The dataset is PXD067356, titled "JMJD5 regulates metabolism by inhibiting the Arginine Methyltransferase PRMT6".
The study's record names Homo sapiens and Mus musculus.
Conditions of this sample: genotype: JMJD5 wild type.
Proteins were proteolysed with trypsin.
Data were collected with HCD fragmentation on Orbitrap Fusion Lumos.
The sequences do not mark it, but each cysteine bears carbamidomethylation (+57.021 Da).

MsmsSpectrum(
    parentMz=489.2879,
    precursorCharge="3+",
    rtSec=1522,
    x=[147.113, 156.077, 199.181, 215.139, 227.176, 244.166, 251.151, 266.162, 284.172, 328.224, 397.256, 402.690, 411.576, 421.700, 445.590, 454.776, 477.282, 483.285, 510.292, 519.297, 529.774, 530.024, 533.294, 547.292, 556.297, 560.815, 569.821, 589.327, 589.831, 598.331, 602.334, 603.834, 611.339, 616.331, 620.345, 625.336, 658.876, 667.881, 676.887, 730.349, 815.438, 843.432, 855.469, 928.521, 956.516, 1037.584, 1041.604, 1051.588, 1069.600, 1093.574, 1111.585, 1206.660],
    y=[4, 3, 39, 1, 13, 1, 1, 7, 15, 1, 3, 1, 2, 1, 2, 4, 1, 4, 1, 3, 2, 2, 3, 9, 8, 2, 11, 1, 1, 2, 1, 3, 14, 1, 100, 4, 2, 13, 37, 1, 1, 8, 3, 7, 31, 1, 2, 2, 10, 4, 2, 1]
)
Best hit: ILTTEGRNALIHK [0.99]
Precursor mass error: +0.4 ppm | Explained intensity: 82% | Cleavages seen: 9 of 12 | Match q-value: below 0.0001 | Precursor neutral mass: 1464.842 Da | Order taken from the database: G6-A9
Ion assignments:
y(1)	147.113
a(2)	199.181
internal-LT	215.139
b(2)	227.176
internal-IH	251.151
y(2)-18	266.162
y(2)	284.172
b(3)	328.224
y(3)	397.256
y(8)(2+)	454.776
p-18(3+)	483.285
y(9)-18(2+)	510.292
y(9)(2+)	519.297
y(10)-18(2+)	560.815
y(10)(2+)	569.821
y(11)-18(2+)	611.339
y(11)(2+)	620.345
y(12)-18(2+)	667.881
y(12)(2+)	676.887
a(9)	928.521
b(9)	956.516
y(9)	1037.584
a(10)	1041.604
b(10)-18	1051.588
b(10)	1069.600